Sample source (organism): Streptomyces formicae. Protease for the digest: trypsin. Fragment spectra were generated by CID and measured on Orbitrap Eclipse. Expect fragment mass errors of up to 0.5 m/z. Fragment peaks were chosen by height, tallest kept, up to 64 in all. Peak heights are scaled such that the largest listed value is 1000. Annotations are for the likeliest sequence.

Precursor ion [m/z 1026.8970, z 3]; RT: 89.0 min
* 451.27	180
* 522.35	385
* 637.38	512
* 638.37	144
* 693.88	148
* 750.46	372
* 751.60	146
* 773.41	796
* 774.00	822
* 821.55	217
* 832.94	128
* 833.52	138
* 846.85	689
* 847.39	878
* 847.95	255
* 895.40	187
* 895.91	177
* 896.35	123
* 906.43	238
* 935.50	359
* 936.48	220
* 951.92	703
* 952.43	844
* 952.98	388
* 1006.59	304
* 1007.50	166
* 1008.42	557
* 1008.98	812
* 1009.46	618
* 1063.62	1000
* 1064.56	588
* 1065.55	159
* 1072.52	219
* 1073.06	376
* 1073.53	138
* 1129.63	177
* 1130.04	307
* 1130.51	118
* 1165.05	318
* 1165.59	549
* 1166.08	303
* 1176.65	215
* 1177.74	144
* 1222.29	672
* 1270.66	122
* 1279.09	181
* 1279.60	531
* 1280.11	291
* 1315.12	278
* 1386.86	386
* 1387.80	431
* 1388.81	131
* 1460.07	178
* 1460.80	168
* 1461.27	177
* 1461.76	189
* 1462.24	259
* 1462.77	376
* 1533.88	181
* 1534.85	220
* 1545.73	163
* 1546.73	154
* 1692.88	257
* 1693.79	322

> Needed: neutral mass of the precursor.
3077.669 Da, the result of (m/z minus 1.00728) times 3.

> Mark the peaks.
{"y1": 451.27, "y2": 522.35, "y3": 637.38, "y3 13C": 638.37, "y11^2+": 693.88, "y4": 750.46, "y4 13C": 751.60, "b7^2+": 773.41, "y5": 821.55, "b8^2+": 847.39, "b9^2+": 895.40, "y6": 935.50, "y6 13C": 936.48, "b10^2+": 952.43, "y7": 1006.59, "y7 13C": 1007.50, "b11^2+": 1008.98, "y8": 1063.62, "y8 13C": 1064.56, "b13^2+": 1073.06, "b14^2+": 1130.04, "b15^2+": 1165.59, "y9": 1176.65, "y9 13C": 1177.74, "b17^2+": 1279.60, "b18^2+": 1315.12, "y11": 1386.86, "y12": 1533.88, "b7": 1545.73, "b7 13C": 1546.73, "b8": 1692.88, "b8 13C": 1693.79}

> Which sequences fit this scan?
[+304.2071]-K[+304.2071]FEEQC[+57.0215]DFPLLGANALDAK[+304.2071] (0.99)